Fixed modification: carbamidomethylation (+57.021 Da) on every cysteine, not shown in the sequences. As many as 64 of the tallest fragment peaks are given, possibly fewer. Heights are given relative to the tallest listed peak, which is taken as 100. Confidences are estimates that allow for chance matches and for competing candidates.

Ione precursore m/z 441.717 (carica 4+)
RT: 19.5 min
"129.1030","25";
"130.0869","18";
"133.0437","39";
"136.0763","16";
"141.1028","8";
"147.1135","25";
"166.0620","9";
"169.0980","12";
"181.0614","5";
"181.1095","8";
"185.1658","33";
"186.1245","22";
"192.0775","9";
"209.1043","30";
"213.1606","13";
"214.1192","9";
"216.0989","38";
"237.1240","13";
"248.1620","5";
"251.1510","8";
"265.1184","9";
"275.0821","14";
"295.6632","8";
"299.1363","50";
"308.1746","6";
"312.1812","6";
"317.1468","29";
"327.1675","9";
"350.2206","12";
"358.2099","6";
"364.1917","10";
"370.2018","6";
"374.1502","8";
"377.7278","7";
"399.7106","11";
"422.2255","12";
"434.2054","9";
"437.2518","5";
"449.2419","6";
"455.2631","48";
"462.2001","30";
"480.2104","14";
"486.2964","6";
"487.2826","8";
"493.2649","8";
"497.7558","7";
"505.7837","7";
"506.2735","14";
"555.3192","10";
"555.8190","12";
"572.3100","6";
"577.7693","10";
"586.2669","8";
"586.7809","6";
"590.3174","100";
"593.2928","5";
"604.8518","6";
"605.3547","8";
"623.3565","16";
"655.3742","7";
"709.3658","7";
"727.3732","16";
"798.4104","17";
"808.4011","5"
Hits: {"SQTYICNVAHPASSTK": "99%"}
Mods: only the fixed ones | Elemental formula: C74H118N22O26S | Calculated monoisotopic mass: 1762.8308 Da | Bonds covered: 13 of 15 | Observed mass: 1762.839 Da | Residues the ladder does not order: S1-Q2
Matched peaks: {"147.1135": "y1 +K", "248.1620": "y2 +T", "422.2255": "y4 +SS", "493.2649": "y5 +A", "590.3174": "y6 +P", "295.6632": "y6(2+)", "727.3732": "y7 +H", "364.1917": "y7(2+)", "798.4104": "y8 +A", "399.7106": "y8(2+)", "449.2419": "y9(2+) +V", "506.2735": "y10(2+) +N", "216.0989": "b2 +SQ", "317.1468": "b3 +T", "480.2104": "b4 +Y", "593.2928": "b5 +I", "129.1030": "y1-H2O", "130.0869": "y1-NH3", "572.3100": "y6-H2O", "709.3658": "y7-H2O", "497.7558": "y10-NH3(2+)", "577.7693": "y11-NH3(2+)", "299.1363": "b3-H2O", "462.2001": "b4-H2O", "141.1028": "internal PA-CO", "169.0980": "internal PA", "181.1095": "internal AH-CO", "186.1245": "internal NV-CO", "209.1043": "internal AH", "214.1192": "internal NV", "237.1240": "internal TY-CO", "265.1184": "internal TY", "275.0821": "internal CN", "308.1746": "internal VAH", "374.1502": "internal CNV", "133.0437": "imm(C(cam))", "136.0763": "imm(Y)"}

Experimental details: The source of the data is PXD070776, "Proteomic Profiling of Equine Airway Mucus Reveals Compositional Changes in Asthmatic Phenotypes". Source organism: Equus caballus. Conditions of this sample: material: airway mucus from bronchoalveolar lavage fluid; extract: Alcian Blue precipitated mucus pellet, FASP tryptic digest. Proteins were cut into peptides with trypsin. The spectra come from Q Exactive HF, and fragmentation was by HCD.